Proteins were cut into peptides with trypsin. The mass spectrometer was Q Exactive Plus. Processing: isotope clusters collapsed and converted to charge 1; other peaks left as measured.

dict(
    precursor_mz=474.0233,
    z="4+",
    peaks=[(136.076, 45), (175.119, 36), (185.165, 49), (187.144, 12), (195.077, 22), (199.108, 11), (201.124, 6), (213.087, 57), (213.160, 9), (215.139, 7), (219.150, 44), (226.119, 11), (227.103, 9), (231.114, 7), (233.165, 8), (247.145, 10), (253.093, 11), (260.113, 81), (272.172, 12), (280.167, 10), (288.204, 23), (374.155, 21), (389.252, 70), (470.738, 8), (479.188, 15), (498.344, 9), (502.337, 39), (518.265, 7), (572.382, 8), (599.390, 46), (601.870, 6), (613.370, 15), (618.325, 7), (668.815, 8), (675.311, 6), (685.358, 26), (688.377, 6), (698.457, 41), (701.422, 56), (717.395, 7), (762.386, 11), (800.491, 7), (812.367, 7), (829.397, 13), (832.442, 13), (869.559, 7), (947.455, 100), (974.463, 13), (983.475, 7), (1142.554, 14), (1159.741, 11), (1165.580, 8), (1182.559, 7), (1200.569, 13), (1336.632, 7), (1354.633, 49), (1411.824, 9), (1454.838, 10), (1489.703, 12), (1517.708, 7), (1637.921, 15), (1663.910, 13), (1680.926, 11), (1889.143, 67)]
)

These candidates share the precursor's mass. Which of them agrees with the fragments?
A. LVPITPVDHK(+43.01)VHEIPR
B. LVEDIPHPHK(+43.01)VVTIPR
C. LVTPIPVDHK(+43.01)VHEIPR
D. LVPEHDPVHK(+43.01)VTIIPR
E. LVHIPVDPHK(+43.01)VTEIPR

The answer is LVPEHDPVHK(+43.01)VTIIPR, option D. Matches among the b and y ions: 5 for A, 4 for B, 5 for C, 10 for D and 4 for E.

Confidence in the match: 0.85
Peak assignments: 175.119 -> y1; 185.165 -> a2; 213.160 -> b2; 272.172 -> y2; 498.344 -> y4; 599.390 -> y5; 601.870 -> y10 2+; 698.457 -> y6; 869.559 -> y7; 1454.838 -> y12; 1663.910 -> y14-NH3; 1680.926 -> y14